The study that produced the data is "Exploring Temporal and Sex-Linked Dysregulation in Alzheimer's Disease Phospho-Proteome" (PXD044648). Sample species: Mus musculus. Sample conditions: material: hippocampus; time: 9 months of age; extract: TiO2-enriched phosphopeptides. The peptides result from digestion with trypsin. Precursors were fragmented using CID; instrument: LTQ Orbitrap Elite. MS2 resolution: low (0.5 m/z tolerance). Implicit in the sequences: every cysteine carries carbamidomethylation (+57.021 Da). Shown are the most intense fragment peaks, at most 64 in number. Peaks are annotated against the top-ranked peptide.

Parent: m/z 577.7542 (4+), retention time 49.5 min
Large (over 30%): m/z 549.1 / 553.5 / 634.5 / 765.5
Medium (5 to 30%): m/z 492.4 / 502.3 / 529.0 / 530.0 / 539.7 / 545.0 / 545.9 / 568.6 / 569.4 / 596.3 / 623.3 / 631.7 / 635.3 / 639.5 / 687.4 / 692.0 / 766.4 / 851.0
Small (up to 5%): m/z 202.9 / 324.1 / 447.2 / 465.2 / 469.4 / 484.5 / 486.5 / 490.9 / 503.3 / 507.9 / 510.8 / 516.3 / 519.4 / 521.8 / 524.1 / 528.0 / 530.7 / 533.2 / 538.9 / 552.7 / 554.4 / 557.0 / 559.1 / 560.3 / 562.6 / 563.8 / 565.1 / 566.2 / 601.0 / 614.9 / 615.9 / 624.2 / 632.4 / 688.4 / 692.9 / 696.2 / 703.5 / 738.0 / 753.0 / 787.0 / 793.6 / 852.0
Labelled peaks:
553.5  precursor-H3PO4⁴⁺
692.0  y18-H3PO4³⁺
568.6  b15-H3PO4³⁺
539.7  b9²⁺
623.3  y5
738.0  b13-H3PO4²⁺
624.2  y5 M+1
324.1  a3
Best candidate: HLTQQDTRPAEQS(+79.97)LDMDDK - moderate; or HLT(+79.97)QQDTRPAEQSLDMDDK - very weak
Observed mass: 2306.988 Da